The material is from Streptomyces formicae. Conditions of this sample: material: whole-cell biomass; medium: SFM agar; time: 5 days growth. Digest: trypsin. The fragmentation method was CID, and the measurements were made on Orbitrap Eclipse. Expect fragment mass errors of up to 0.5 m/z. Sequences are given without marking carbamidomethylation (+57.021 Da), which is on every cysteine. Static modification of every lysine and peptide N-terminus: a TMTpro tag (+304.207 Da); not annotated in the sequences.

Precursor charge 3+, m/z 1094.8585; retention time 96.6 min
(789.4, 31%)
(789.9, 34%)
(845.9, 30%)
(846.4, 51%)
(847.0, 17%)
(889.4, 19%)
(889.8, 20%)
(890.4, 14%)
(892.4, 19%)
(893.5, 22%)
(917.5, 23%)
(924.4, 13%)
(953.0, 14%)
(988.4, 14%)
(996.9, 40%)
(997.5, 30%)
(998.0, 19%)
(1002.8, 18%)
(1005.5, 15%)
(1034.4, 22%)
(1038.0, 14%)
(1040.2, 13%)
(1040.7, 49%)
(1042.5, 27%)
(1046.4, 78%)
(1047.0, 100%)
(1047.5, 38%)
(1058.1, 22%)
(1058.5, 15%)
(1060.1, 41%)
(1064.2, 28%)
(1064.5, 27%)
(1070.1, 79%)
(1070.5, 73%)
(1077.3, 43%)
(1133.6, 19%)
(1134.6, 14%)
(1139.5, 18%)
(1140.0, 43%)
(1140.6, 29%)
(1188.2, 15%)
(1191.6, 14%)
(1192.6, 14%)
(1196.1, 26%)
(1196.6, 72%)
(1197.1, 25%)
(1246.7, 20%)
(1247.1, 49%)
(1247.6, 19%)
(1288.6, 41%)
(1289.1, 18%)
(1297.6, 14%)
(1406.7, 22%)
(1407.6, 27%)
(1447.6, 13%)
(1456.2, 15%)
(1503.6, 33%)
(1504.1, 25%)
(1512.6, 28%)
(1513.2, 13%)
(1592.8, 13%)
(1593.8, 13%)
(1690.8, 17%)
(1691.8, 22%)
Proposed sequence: QYGTYSECINGLSSGAVDALTTDDSILAG
Reliability: 90%
Mods: only the fixed ones | Formula: C133[13C]7H221N33[15N]2O53S | Mass error: -1.0 ppm | Backbone bonds with an ion: 10 of 28 | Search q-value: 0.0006 | From protein: Glutamate-binding protein of ABC transporter system (KY5_5909c, A0A291QHD0) | Protein positions: 172-200 | Species: Streptomyces formicae | Residues the ladder does not order: Q1-Y5, S6-E7, C8-I9, N10-L12, S13-A16, D18-A19, D23-G29
Labelled peaks:
(789.4, 31%) [n/a]
(789.9, 34%) [n/a]
(845.9, 30%) [n/a]
(846.4, 51%) [n/a]
(847.0, 17%) [n/a]
(889.4, 19%) [n/a]
(889.8, 20%) [n/a]
(890.4, 14%) [n/a]
(892.4, 19%) [y9+]
(893.5, 22%) [n/a]
(917.5, 23%) [b5+]
(924.4, 13%) [n/a]
(953.0, 14%) [n/a]
(988.4, 14%) [n/a]
(996.9, 40%) [b16++]
(997.5, 30%) [n/a]
(998.0, 19%) [n/a]
(1002.8, 18%) [n/a]
(1005.5, 15%) [y10+]
(1034.4, 22%) [n/a]
(1038.0, 14%) [n/a]
(1040.2, 13%) [n/a]
(1040.7, 49%) [n/a]
(1042.5, 27%) [n/a]
(1046.4, 78%) [n/a]
(1047.0, 100%) [b17++]
(1047.5, 38%) [n/a]
(1058.1, 22%) [n/a]
(1058.5, 15%) [y11-H2O+]
(1060.1, 41%) [n/a]
(1064.2, 28%) [n/a]
(1064.5, 27%) [n/a]
(1070.1, 79%) [n/a]
(1070.5, 73%) [n/a]
(1077.3, 43%) [n/a]
(1133.6, 19%) [b7+]
(1134.6, 14%) [b7+ 13C]
(1139.5, 18%) [n/a]
(1140.0, 43%) [b19++]
(1140.6, 29%) [n/a]
(1188.2, 15%) [n/a]
(1191.6, 14%) [y12+]
(1192.6, 14%) [n/a]
(1196.1, 26%) [b20++]
(1196.6, 72%) [n/a]
(1197.1, 25%) [n/a]
(1246.7, 20%) [b21++]
(1247.1, 49%) [n/a]
(1247.6, 19%) [n/a]
(1288.6, 41%) [n/a]
(1289.1, 18%) [n/a]
(1297.6, 14%) [b22++]
(1406.7, 22%) [b9+]
(1407.6, 27%) [n/a]
(1447.6, 13%) [n/a]
(1456.2, 15%) [n/a]
(1503.6, 33%) [n/a]
(1504.1, 25%) [n/a]
(1512.6, 28%) [n/a]
(1513.2, 13%) [n/a]
(1592.8, 13%) [y17+]
(1593.8, 13%) [y17+ 13C]
(1690.8, 17%) [b12+]
(1691.8, 22%) [n/a]